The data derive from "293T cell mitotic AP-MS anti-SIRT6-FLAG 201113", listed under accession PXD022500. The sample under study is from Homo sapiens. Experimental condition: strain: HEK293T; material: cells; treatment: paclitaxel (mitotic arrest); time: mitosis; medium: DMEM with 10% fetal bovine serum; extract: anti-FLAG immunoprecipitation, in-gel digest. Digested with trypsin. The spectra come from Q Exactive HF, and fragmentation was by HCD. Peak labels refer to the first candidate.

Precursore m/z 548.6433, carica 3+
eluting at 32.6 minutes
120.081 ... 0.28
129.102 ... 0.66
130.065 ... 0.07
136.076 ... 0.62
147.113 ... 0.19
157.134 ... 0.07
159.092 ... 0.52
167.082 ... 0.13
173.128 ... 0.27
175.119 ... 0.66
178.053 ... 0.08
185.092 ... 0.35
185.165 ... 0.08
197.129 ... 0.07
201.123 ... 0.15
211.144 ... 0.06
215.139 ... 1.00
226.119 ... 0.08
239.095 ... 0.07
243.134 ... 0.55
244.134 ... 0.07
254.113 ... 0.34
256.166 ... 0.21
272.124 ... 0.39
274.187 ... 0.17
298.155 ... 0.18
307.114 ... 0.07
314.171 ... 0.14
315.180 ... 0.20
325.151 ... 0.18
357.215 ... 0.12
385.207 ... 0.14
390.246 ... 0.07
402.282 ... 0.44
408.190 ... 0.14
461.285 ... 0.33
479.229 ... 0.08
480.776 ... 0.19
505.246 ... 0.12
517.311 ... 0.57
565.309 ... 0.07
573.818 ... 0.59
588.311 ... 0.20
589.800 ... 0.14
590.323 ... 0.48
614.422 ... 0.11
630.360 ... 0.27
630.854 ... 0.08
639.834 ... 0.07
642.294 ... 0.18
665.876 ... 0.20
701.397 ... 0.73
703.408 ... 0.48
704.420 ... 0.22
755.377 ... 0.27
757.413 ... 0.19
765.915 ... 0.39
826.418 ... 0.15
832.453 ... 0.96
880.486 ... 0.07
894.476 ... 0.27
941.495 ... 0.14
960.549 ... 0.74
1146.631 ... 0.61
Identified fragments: 159.09 is imm W | 175.12 is y1 | 215.14 is a2 | 243.13 is b2 | 254.11 is internal-EAA-H2O | 256.17 is internal-AAI | 272.12 is internal-EAA | 314.17 is b3 | 315.18 is internal-WK | 357.22 is a4 | 385.21 is b4 | 390.25 is y3 | 461.29 is y4 | 480.78 is y8++ | 565.31 is y9-NH3++ | 573.82 is y9++ | 590.32 is y5 | 630.36 is y10++ | 665.88 is y11++ | 701.40 is y12++ | 703.41 is y6 | 757.41 is y13-NH3++ | 765.92 is y13++ | 832.45 is y7 | 941.50 is b8 | 960.55 is y8 | 1146.63 is y9
Call: IEAAIWKEIEASKR
Estimated confidence: firm
Calculated mass: 1642.9043 Da | Mass error: +2.3 ppm | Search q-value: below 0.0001 | Species: Homo sapiens | Measured neutral mass: 1642.908 Da | Residues whose order the peaks leave open: S12-K13